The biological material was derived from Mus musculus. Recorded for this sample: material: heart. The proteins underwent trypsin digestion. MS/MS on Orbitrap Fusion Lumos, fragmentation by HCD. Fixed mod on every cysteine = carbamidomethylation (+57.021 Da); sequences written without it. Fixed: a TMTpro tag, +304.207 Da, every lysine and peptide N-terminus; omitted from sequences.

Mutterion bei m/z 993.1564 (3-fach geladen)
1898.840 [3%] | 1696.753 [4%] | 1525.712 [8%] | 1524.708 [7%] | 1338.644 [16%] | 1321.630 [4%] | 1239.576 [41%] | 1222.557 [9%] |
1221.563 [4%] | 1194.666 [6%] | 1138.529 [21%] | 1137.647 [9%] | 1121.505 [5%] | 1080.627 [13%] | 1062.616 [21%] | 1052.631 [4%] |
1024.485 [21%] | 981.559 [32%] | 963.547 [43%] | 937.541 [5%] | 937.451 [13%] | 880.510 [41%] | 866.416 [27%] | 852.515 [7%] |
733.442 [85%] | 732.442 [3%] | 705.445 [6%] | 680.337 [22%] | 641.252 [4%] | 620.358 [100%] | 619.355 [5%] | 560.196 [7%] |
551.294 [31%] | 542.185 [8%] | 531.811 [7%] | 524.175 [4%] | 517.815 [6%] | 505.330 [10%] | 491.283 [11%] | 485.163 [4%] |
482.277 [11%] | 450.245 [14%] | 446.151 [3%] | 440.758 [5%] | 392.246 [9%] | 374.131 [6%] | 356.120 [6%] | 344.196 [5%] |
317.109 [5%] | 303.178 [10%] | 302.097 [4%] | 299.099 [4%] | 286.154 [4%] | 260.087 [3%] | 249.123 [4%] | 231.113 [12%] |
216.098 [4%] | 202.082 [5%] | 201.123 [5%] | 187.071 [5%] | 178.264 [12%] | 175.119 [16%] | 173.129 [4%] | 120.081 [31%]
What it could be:
* SLDIFTVGGSGDGEVTNSAWETFQR: 0.99
Formula: C124[13C]7H198N32[15N]2O45
Calculated mass: 2976.4426 Da
Bond coverage: 22 of 24
Species: Mus musculus
Observed mass: 2976.447 Da
Order not shown by the fragments: G11-D12, G13-E14
Ion assignments:
1898.840 [3%] n/a | 1696.753 [4%] y15 | 1525.712 [8%] y13 M+1 | 1524.708 [7%] y13 | 1338.644 [16%] y11 | 1321.630 [4%] n/a | 1239.576 [41%] y10 | 1222.557 [9%] y10-NH3 |
1221.563 [4%] y10-H2O | 1194.666 [6%] b9 | 1138.529 [21%] y9 | 1137.647 [9%] b8 | 1121.505 [5%] y9-NH3 | 1080.627 [13%] b7 | 1062.616 [21%] b7-H2O | 1052.631 [4%] a7 |
1024.485 [21%] y8 | 981.559 [32%] b6 | 963.547 [43%] b6-H2O | 937.541 [5%] n/a | 937.451 [13%] y7 | 880.510 [41%] b5 | 866.416 [27%] y6 | 852.515 [7%] a5 |
733.442 [85%] b4 | 732.442 [3%] n/a | 705.445 [6%] a4 | 680.337 [22%] y5 | 641.252 [4%] n/a | 620.358 [100%] b3 | 619.355 [5%] n/a | 560.196 [7%] n/a |
551.294 [31%] y4 | 542.185 [8%] n/a | 531.811 [7%] n/a | 524.175 [4%] n/a | 517.815 [6%] n/a | 505.330 [10%] b2 | 491.283 [11%] n/a | 485.163 [4%] n/a |
482.277 [11%] n/a | 450.245 [14%] y3 | 446.151 [3%] n/a | 440.758 [5%] n/a | 392.246 [9%] b1 | 374.131 [6%] n/a | 356.120 [6%] n/a | 344.196 [5%] n/a |
317.109 [5%] internal GSGD | 303.178 [10%] y2 | 302.097 [4%] internal DGE | 299.099 [4%] n/a | 286.154 [4%] y2-NH3 | 260.087 [3%] internal SGD | 249.123 [4%] internal FT | 231.113 [12%] internal FT-H2O |
216.098 [4%] internal TN | 202.082 [5%] internal NS | 201.123 [5%] internal TV | 187.071 [5%] internal GE | 178.264 [12%] n/a | 175.119 [16%] y1 | 173.129 [4%] internal TV-CO | 120.081 [31%] imm(F)